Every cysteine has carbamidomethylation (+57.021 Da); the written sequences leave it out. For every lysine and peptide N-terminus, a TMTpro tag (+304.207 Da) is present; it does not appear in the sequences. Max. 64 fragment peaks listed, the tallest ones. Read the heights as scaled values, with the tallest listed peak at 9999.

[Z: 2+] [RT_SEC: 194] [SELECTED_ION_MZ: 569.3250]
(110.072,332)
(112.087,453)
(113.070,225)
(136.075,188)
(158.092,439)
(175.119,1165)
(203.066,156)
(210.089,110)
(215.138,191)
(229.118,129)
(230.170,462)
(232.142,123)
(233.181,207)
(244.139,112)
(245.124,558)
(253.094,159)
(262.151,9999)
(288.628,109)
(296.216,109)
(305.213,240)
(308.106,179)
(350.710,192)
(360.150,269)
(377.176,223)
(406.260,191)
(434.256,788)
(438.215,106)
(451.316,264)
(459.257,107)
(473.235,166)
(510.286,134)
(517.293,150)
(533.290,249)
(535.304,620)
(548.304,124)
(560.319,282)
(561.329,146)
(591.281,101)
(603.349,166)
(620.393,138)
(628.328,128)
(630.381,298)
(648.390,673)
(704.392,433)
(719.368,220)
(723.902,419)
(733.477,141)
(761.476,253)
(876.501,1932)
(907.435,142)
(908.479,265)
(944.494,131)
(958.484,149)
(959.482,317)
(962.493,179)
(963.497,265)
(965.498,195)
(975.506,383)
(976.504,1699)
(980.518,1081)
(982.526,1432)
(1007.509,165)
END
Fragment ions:
ion	m/z
y1 +R	175.119
y2 +S	262.151
y3 +D	377.176
y5 +LL	603.349
y6 +T	704.392
b1 +E	434.256
b2 +T	535.304
b3 +L	648.390
b4 +L	761.476
b5 +D	876.501
y1-NH3	158.092
y2-H2O	244.139
y2-NH3	245.124
y3-NH3	360.150
y4-NH3	473.235
b2-H2O	517.293
b3-H2O	630.381
a1	406.260
a3	620.393
a4	733.477
p-H2O^2+	560.319
int DS	203.066
int TL	215.138
int LD	229.118
immonium R-NH3	112.087
whole tag	305.213
Candidates, best first: {"ETLLDSR": 0.99}
Mods: only the fixed ones
Calculated mass: 1136.6362 Da
Error: -0.7 ppm
Backbone bonds with an ion: 6 of 6
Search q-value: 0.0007
Source protein: Exportin-4 (XPO4, Q9C0E2)
Organism: Homo sapiens
Neutral mass: 1136.635 Da
Residues the ladder does not order: none

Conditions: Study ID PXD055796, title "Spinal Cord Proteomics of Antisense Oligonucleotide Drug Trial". Source organism: Homo sapiens. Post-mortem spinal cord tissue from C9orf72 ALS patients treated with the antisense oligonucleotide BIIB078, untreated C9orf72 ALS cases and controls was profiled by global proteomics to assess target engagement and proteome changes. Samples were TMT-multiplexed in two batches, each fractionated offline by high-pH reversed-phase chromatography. The sample: run type: fraction series; material: spinal cord tissue; extract: high-pH reversed-phase peptide fraction; fraction: 55. Proteolytic enzyme: trypsin. MS2 spectra: HCD, acquired on Orbitrap Astral.